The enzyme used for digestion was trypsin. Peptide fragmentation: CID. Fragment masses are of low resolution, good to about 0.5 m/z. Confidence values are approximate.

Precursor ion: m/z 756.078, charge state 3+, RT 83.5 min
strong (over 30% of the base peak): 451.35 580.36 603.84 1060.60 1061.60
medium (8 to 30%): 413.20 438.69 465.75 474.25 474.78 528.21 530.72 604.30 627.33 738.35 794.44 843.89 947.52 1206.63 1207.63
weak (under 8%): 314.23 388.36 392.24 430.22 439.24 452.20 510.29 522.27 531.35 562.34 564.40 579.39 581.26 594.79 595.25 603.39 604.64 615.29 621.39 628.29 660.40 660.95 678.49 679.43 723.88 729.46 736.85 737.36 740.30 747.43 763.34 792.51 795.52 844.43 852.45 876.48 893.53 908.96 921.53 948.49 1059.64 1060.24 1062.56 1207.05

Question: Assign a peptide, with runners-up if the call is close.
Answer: (+304.21)-SPC(+57.02)NLAIPSEVDVEK(+304.21) - 0.99

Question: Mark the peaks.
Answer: {"b7": 1060.60, "y8++": 603.84, "y2": 580.36, "b7 isotope": 1061.60, "y1": 451.35, "y8": 1206.63, "b6++": 474.25, "b7++": 530.72, "y4": 794.44, "b6": 947.52, "b13++": 843.89, "b5++": 438.69, "y5": 893.53, "y2 isotope": 581.26, "b11++": 736.85, "y1 isotope": 452.20, "y4 isotope": 795.52, "y9++": 660.40, "b6 isotope": 948.49, "y2-H2O": 562.34, "b4": 763.34, "a3": 621.39, "b1": 392.24, "b8++": 579.39}

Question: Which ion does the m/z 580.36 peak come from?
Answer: m/z 580.36 = y2; the last 2 residues (EK), charge 1+.

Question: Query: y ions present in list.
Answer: y1, y2, y4, y5, y8 and y9.

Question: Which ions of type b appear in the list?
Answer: b1, b4, b5, b6, b7, b8, b11 and b13.

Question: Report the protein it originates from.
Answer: Transcription factor SPT20 homolog (SUPT20H, Q8NEM7), residues 296 to 310.